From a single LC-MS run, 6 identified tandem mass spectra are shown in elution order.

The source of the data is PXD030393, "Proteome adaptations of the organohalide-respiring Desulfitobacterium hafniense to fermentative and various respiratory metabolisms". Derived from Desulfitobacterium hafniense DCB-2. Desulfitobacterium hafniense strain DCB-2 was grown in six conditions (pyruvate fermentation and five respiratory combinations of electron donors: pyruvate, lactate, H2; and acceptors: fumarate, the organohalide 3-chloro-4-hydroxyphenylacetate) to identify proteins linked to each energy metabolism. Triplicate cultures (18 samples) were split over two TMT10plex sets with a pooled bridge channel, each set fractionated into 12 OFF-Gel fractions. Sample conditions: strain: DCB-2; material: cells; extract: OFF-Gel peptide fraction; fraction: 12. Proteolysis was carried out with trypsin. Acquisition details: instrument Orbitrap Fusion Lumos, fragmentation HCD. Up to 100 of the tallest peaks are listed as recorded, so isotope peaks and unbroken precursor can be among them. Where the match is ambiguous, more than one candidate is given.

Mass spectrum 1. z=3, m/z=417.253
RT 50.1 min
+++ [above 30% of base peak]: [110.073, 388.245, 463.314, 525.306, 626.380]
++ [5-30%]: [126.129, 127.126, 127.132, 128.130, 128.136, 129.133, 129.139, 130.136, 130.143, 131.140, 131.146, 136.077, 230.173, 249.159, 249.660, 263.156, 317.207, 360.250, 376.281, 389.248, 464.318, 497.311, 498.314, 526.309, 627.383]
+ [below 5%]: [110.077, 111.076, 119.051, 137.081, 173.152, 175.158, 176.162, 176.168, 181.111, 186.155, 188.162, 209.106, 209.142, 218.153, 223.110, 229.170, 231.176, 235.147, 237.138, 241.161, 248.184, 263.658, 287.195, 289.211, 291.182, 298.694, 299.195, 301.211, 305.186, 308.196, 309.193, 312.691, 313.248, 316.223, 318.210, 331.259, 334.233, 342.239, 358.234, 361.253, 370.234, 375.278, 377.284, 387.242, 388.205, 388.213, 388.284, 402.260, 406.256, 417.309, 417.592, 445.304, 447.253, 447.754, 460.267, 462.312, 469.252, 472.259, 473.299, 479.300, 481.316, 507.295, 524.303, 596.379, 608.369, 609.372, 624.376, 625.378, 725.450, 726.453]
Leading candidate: [TMT6plex]-SAHVYSK[TMT6plex] 0.99
Cleavages seen: 6 of 6 | Protein: Radical SAM domain protein (Dhaf_4919, B8G0H7) | Position in protein: 417-423 | Taxon: Desulfitobacterium hafniense | Observed mass: 1248.737 Da
Identified fragments:
| m/z | ion |
|---|---|
| 110.073 | imm(H) |
| 111.076 | imm(H)+i |
| 126.129 | reporter ion |
| 127.126 | reporter ion |
| 127.132 | reporter ion |
| 128.130 | reporter ion |
| 128.136 | reporter ion |
| 129.133 | reporter ion |
| 129.139 | reporter ion |
| 130.136 | reporter ion |
| 130.143 | reporter ion |
| 131.140 | reporter ion |
| 131.146 | reporter ion |
| 136.077 | imm(Y) |
| 137.081 | imm(Y)+i |
| 181.111 | int(AH-CO) |
| 209.106 | int(AH) |
| 209.142 | int(HV-CO) |
| 230.173 | cleaved tag |
| 231.176 | cleaved tag+i |
| 237.138 | int(HV) |
| 263.156 | b3^2 |
| 263.658 | b3^2+i |
| 289.211 | a1 |
| 312.691 | b4^2 |
| 317.207 | b1 |
| 318.210 | b1+i |
| 360.250 | a2 |
| 361.253 | a2+i |
| 370.234 | b2-H2O |
| 376.281 | y1 |
| 377.284 | y1+i |
| 388.245 | b2 |
| 389.248 | b2+i |
| 445.304 | y2-H2O |
| 463.314 | y2 |
| 464.318 | y2+i |
| 497.311 | a3 |
| 498.314 | a3+i |
| 507.295 | b3-H2O |
| 525.306 | b3 |
| 526.309 | b3+i |
| 596.379 | a4 |
| 608.369 | y3-H2O |
| 609.372 | y3-H2O+i |
| 624.376 | b4 |
| 625.378 | precursor^2 |
| 626.380 | y3 |
| 627.383 | y3+i |
| 725.450 | y4 |
| 726.453 | y4+i |

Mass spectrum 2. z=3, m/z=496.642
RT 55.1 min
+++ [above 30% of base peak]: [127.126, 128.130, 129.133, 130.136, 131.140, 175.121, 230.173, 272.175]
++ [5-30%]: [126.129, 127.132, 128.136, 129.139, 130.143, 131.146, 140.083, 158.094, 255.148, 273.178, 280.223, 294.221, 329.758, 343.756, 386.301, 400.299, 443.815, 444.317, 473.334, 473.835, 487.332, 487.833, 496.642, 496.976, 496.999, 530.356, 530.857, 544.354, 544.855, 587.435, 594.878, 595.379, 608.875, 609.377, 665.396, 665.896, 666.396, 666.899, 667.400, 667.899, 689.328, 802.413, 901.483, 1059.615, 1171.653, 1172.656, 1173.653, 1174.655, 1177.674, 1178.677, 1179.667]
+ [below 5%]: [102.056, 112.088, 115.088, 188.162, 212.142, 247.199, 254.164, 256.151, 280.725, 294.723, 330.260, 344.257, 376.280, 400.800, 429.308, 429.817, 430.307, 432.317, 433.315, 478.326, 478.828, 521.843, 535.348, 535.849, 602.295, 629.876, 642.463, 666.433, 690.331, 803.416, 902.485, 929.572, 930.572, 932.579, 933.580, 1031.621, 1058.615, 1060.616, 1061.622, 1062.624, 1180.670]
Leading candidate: [TMT6plex]-K[TMT6plex]VLSSNEPR 0.99
Cleavages seen: 8 of 8 | Protein: ATP-dependent endonuclease of the OLD family-like protein (Dhaf_4449, B8FVQ2) | Position in protein: 284-292 | Taxon: Desulfitobacterium hafniense | Observed mass: 1486.904 Da
Identified fragments:
| m/z | ion |
|---|---|
| 102.056 | imm(E) |
| 112.088 | imm(R-NH3) |
| 126.129 | reporter ion |
| 127.126 | reporter ion |
| 127.132 | reporter ion |
| 128.130 | reporter ion |
| 128.136 | reporter ion |
| 129.133 | reporter ion |
| 129.139 | reporter ion |
| 130.136 | reporter ion |
| 130.143 | reporter ion |
| 131.140 | reporter ion |
| 131.146 | reporter ion |
| 158.094 | y1-NH3 |
| 175.121 | y1 |
| 230.173 | cleaved tag |
| 254.164 | y2-H2O |
| 255.148 | y2-NH3 |
| 256.151 | y2-NH3+i |
| 272.175 | y2 |
| 273.178 | y2+i |
| 294.221 | b1^2 |
| 294.723 | b1^2+i |
| 343.756 | b2^2 |
| 344.257 | b2^2+i |
| 400.299 | b3^2 |
| 400.800 | b3^2+i |
| 443.815 | b4^2 |
| 444.317 | b4^2+i |
| 478.326 | b5-H2O^2 |
| 478.828 | b5-H2O^2+i |
| 487.332 | b5^2 |
| 487.833 | b5^2+i |
| 496.642 | precursor^3 |
| 496.976 | precursor^3+i |
| 535.348 | b6-H2O^2 |
| 535.849 | b6-H2O^2+i |
| 544.354 | b6^2 |
| 544.855 | b6^2+i |
| 587.435 | b1 |
| 602.295 | y5 |
| 608.875 | b7^2 |
| 609.377 | b7^2+i |
| 689.328 | y6 |
| 690.331 | y6+i |
| 802.413 | y7 |
| 803.416 | y7+i |
| 901.483 | y8 |
| 902.485 | y8+i |

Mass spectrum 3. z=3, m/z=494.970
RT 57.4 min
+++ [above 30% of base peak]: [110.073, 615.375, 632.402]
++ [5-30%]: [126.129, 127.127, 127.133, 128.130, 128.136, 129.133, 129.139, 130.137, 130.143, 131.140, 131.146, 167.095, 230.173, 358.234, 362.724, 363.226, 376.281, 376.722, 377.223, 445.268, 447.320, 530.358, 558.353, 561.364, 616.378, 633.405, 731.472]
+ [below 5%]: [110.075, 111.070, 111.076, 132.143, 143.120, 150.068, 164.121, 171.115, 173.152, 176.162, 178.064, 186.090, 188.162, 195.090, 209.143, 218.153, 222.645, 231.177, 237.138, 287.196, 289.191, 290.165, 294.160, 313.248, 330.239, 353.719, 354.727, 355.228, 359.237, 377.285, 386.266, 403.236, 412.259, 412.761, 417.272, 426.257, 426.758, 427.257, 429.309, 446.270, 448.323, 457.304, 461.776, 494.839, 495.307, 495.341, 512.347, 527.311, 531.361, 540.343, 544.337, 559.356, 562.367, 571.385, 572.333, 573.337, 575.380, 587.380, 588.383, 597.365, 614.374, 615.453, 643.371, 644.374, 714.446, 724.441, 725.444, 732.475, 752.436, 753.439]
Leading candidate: [TMT6plex]-GASLGHVANAK[TMT6plex] 0.99
Cleavages seen: 10 of 10 | Protein: Formate dehydrogenase, alpha subunit (Dhaf_4271, B8FUK6) | Position in protein: 87-97 | Taxon: Desulfitobacterium hafniense | Observed mass: 1481.888 Da
Identified fragments:
| m/z | ion |
|---|---|
| 110.073 | imm(H) |
| 111.076 | imm(H)+i |
| 126.129 | reporter ion |
| 127.127 | reporter ion |
| 127.133 | reporter ion |
| 128.130 | reporter ion |
| 128.136 | reporter ion |
| 129.133 | reporter ion |
| 129.139 | reporter ion |
| 130.137 | reporter ion |
| 130.143 | reporter ion |
| 131.140 | reporter ion |
| 131.146 | reporter ion |
| 132.143 | reporter ion+i |
| 143.120 | int(LG-CO) |
| 167.095 | int(GH-CO) |
| 171.115 | int(LG) |
| 186.090 | int(AN) |
| 195.090 | int(GH) |
| 209.143 | int(HV-CO) |
| 230.173 | cleaved tag |
| 231.177 | cleaved tag+i |
| 237.138 | int(HV) |
| 287.196 | b1 |
| 294.160 | int(GHV) |
| 330.239 | a2 |
| 358.234 | b2 |
| 359.237 | b2+i |
| 376.281 | y1 |
| 376.722 | b6^2 |
| 377.223 | b6^2+i |
| 377.285 | y1+i |
| 417.272 | a3 |
| 426.257 | b7^2 |
| 426.758 | b7^2+i |
| 427.257 | b3-H2O |
| 429.309 | y2-H2O |
| 445.268 | b3 |
| 446.270 | b3+i |
| 447.320 | y2 |
| 448.323 | y2+i |
| 461.776 | b8^2 |
| 530.358 | a4 |
| 531.361 | a4+i |
| 540.343 | b4-H2O |
| 544.337 | y3-NH3 |
| 558.353 | b4 |
| 559.356 | b4+i |
| 561.364 | y3 |
| 562.367 | y3+i |
| 587.380 | a5 |
| 588.383 | a5+i |
| 597.365 | b5-H2O |
| 615.375 | b5 |
| 616.378 | b5+i |
| 632.402 | y4 |
| 633.405 | y4+i |
| 714.446 | y5-NH3 |
| 724.441 | a6 |
| 725.444 | a6+i |
| 731.472 | y5 |
| 732.475 | y5+i |
| 752.436 | b6 |
| 753.439 | b6+i |

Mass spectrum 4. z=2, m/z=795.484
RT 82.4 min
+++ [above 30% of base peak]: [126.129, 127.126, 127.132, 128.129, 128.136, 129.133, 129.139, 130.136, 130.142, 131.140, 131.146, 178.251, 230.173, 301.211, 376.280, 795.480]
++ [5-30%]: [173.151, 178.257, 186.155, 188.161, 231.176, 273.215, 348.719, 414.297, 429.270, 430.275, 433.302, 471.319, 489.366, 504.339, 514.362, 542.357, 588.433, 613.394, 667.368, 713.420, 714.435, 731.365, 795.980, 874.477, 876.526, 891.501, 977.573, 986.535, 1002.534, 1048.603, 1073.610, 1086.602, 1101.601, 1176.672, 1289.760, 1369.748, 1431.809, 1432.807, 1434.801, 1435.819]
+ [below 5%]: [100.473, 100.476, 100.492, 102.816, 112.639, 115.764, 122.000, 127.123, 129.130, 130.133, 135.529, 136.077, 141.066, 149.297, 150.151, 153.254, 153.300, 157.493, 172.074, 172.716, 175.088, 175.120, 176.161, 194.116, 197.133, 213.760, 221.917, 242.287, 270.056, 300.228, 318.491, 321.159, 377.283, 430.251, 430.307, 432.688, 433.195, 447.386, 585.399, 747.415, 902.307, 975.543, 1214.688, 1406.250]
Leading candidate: [TMT6plex]-ALGAATC[Carbamidomethyl]QVLK[TMT6plex] 0.99
Cleavages seen: 10 of 10 | Protein: Transposase IS4 family protein (Dhaf_0236, B8G0N5) | Position in protein: 515-525 | Taxon: Desulfitobacterium hafniense | Observed mass: 1588.953 Da
Identified fragments:
| m/z | ion |
|---|---|
| 126.129 | reporter ion |
| 127.123 | reporter ion |
| 127.126 | reporter ion |
| 127.132 | reporter ion |
| 128.129 | reporter ion |
| 128.136 | reporter ion |
| 129.130 | reporter ion |
| 129.133 | reporter ion |
| 129.139 | reporter ion |
| 130.133 | reporter ion |
| 130.136 | reporter ion |
| 130.142 | reporter ion |
| 131.140 | reporter ion |
| 131.146 | reporter ion |
| 230.173 | cleaved tag |
| 231.176 | cleaved tag+i |
| 273.215 | a1 |
| 301.211 | b1 |
| 376.280 | y1 |
| 377.283 | y1+i |
| 414.297 | b2 |
| 430.251 | y5-NH3^2 |
| 471.319 | b3 |
| 489.366 | y2 |
| 514.362 | a4 |
| 542.357 | b4 |
| 585.399 | a5 |
| 588.433 | y3 |
| 613.394 | b5 |
| 714.435 | b6 |
| 795.480 | precursor^2 |
| 795.980 | precursor^2+i |
| 874.477 | b7 |
| 876.526 | y5 |
| 977.573 | y6 |
| 1002.534 | b8 |
| 1048.603 | y7 |
| 1073.610 | a9 |
| 1101.601 | b9 |
| 1176.672 | y9 |
| 1214.688 | b10 |
| 1289.760 | y10 |

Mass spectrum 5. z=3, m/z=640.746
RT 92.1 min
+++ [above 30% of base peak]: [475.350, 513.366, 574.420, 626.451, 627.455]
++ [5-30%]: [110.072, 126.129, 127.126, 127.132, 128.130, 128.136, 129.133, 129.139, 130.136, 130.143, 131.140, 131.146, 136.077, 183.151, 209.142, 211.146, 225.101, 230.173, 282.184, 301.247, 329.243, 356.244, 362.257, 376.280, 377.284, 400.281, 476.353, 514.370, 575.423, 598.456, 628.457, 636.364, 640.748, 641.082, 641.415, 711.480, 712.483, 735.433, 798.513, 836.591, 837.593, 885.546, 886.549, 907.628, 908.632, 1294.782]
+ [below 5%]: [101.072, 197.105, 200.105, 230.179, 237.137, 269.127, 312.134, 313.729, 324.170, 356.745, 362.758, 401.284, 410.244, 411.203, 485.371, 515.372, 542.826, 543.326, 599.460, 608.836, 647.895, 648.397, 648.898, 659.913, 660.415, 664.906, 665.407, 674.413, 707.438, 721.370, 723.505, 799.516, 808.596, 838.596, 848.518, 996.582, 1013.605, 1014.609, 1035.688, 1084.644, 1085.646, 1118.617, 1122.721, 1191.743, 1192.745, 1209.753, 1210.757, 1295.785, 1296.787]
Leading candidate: [TMT6plex]-VALIPIAQSSHVVK[TMT6plex] 0.99
Cleavages seen: 13 of 13 | Protein: SAF domain protein (Dhaf_3274, B8G2E2) | Position in protein: 50-63 | Taxon: Desulfitobacterium hafniense | Observed mass: 1919.216 Da
Identified fragments:
| m/z | ion |
|---|---|
| 101.072 | imm(Q) |
| 110.072 | imm(H) |
| 126.129 | reporter ion |
| 127.126 | reporter ion |
| 127.132 | reporter ion |
| 128.130 | reporter ion |
| 128.136 | reporter ion |
| 129.133 | reporter ion |
| 129.139 | reporter ion |
| 130.136 | reporter ion |
| 130.143 | reporter ion |
| 131.140 | reporter ion |
| 131.146 | reporter ion |
| 183.151 | int(IP-CO) |
| 197.105 | int(SH-CO) |
| 200.105 | int(AQ) |
| 209.142 | int(HV-CO) |
| 211.146 | int(IP) |
| 225.101 | int(SH) |
| 230.173 | cleaved tag |
| 237.137 | int(HV) |
| 282.184 | int(PIA) |
| 301.247 | a1 |
| 312.134 | int(SSH) |
| 324.170 | int(SHV) |
| 329.243 | b1 |
| 356.244 | y4^2 |
| 356.745 | y4^2+i |
| 376.280 | y1 |
| 377.284 | y1+i |
| 400.281 | b2 |
| 401.284 | b2+i |
| 410.244 | int(PIAQ) |
| 411.203 | int(SSHV) |
| 475.350 | y2 |
| 476.353 | y2+i |
| 485.371 | a3 |
| 513.366 | b3 |
| 514.370 | b3+i |
| 515.372 | b3+2i |
| 542.826 | y8^2 |
| 543.326 | y8^2+i |
| 574.420 | y3 |
| 575.423 | y3+i |
| 598.456 | a4 |
| 599.460 | a4+i |
| 626.451 | b4 |
| 627.455 | b4+i |
| 628.457 | b4+2i |
| 640.748 | precursor^3 |
| 641.082 | precursor^3+i |
| 641.415 | precursor^3+2i |
| 647.895 | y10^2 |
| 648.397 | y10^2+i |
| 648.898 | y10^2+2i |
| 664.906 | b11-H2O^2 |
| 665.407 | b11-H2O^2+i |
| 711.480 | y4 |
| 712.483 | y4+i |
| 723.505 | b5 |
| 798.513 | y5 |
| 799.516 | y5+i |
| 808.596 | a6 |
| 836.591 | b6 |
| 837.593 | b6+i |
| 838.596 | b6+2i |
| 885.546 | y6 |
| 886.549 | y6+i |
| 907.628 | b7 |
| 908.632 | b7+i |
| 996.582 | y7-NH3 |
| 1013.605 | y7 |
| 1014.609 | y7+i |
| 1035.688 | b8 |
| 1084.644 | y8 |
| 1085.646 | y8+i |
| 1122.721 | b9 |
| 1191.743 | b10-H2O |
| 1192.745 | b10-H2O+i |
| 1209.753 | b10 |
| 1210.757 | b10+i |
| 1294.782 | y10 |
| 1295.785 | y10+i |
| 1296.787 | y10+2i |

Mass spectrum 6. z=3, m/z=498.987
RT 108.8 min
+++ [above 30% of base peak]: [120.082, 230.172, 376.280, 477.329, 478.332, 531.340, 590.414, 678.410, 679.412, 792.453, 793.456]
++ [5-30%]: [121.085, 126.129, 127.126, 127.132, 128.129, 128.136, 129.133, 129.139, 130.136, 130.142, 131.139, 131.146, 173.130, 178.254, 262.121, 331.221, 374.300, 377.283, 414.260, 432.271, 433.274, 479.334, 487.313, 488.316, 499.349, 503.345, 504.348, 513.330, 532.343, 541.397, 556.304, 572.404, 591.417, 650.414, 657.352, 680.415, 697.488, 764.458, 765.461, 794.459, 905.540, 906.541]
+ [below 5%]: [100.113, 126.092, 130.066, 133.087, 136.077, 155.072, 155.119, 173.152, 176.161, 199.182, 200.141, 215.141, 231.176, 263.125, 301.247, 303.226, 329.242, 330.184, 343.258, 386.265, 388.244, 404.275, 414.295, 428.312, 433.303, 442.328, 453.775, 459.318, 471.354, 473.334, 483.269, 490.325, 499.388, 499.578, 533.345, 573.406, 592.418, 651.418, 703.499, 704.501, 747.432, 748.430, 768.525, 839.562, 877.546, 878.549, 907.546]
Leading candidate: [TMT6plex]-TTVFNLLTK[TMT6plex] 0.99
Cleavages seen: 8 of 8 | Protein: ABC transporter related (Dhaf_4923, B8G0I1) | Position in protein: 51-59 | Taxon: Desulfitobacterium hafniense | Observed mass: 1493.939 Da
Identified fragments:
| m/z | ion |
|---|---|
| 120.082 | imm(F) |
| 121.085 | imm(F)+i |
| 126.129 | reporter ion |
| 127.126 | reporter ion |
| 127.132 | reporter ion |
| 128.129 | reporter ion |
| 128.136 | reporter ion |
| 129.133 | reporter ion |
| 129.139 | reporter ion |
| 130.136 | reporter ion |
| 130.142 | reporter ion |
| 131.139 | reporter ion |
| 131.146 | reporter ion |
| 215.141 | int(LT) |
| 230.172 | cleaved tag |
| 231.176 | cleaved tag+i |
| 262.121 | int(FN) |
| 263.125 | int(FN)+i |
| 303.226 | a1 |
| 331.221 | b1 |
| 376.280 | y1 |
| 377.283 | y1+i |
| 404.275 | a2 |
| 414.260 | b2-H2O |
| 432.271 | b2 |
| 433.274 | b2+i |
| 459.318 | y2-H2O |
| 477.329 | y2 |
| 478.332 | y2+i |
| 479.334 | y2+2i |
| 503.345 | a3 |
| 504.348 | a3+i |
| 513.330 | b3-H2O |
| 531.340 | b3 |
| 532.343 | b3+i |
| 533.345 | b3+2i |
| 572.404 | y3-H2O |
| 573.406 | y3-H2O+i |
| 590.414 | y3 |
| 591.417 | y3+i |
| 592.418 | y3+2i |
| 650.414 | a4 |
| 651.418 | a4+i |
| 678.410 | b4 |
| 679.412 | b4+i |
| 680.415 | b4+2i |
| 703.499 | y4 |
| 704.501 | y4+i |
| 764.458 | a5 |
| 765.461 | a5+i |
| 792.453 | b5 |
| 793.456 | b5+i |
| 794.459 | b5+2i |
| 877.546 | a6 |
| 878.549 | a6+i |
| 905.540 | b6 |